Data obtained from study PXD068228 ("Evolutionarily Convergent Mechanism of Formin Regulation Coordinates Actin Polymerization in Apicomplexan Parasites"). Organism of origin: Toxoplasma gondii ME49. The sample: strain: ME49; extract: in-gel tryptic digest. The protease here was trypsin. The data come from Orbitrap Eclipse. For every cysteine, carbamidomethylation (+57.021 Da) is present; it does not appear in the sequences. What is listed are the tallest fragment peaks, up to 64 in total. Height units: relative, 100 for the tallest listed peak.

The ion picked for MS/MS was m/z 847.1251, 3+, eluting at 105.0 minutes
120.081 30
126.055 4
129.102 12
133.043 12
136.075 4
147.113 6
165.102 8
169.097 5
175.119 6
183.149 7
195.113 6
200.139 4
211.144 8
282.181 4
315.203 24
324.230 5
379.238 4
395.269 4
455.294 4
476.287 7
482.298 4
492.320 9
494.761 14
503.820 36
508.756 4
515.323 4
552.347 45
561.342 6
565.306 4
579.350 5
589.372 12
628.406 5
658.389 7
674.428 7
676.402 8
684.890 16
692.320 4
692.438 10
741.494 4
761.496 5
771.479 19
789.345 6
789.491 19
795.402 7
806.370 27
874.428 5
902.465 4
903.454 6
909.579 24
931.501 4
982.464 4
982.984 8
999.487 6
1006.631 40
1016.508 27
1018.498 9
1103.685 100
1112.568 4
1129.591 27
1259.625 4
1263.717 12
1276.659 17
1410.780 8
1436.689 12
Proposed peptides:
  AKDFTENPLLFCPPPALLSIPAK (near certain, 99%)
Chemical formula: C119H187N27O32S; Monoisotopic mass: 2538.3556 Da; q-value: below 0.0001; Species: Toxoplasma gondii; Order taken from the database: A1-K2, D3-E6, P8-L9, P15-A16, S19-I20, P21-A22
Fragment matches: y1 at 147.113 | y3 at 315.203 | y5 at 515.323 | y6 at 628.406 | y7 at 741.494 | y9 at 909.579 | y9²⁺ at 455.294 | y10 at 1006.631 | y10²⁺ at 503.820 | y11 at 1103.685 | y11²⁺ at 552.347 | y12 at 1263.717 | y13 at 1410.780 | b2 at 200.139 | b6 at 692.320 | b7 at 806.370 | b9 at 1016.508 | b9²⁺ at 508.756 | b10 at 1129.591 | b11 at 1276.659 | b12 at 1436.689 | y1-H2O at 129.102 | b7-NH3 at 789.345 | b9-NH3 at 999.487 | b10-NH3 at 1112.568 | b11-NH3 at 1259.625 | internal PA at 169.097 | internal PL-CO at 183.149 | internal PP at 195.113 | internal PL at 211.144 | internal PAL at 282.181 | internal PLL at 324.230 | internal PPAL at 379.238 | internal PALL at 395.269 | internal PPPAL at 476.287 | internal PALLS at 482.298 | internal PPALL at 492.320 | internal PPALLS at 579.350 | internal PPPALL at 589.372 | Imm-F at 120.081 | Imm-C(cam) at 133.043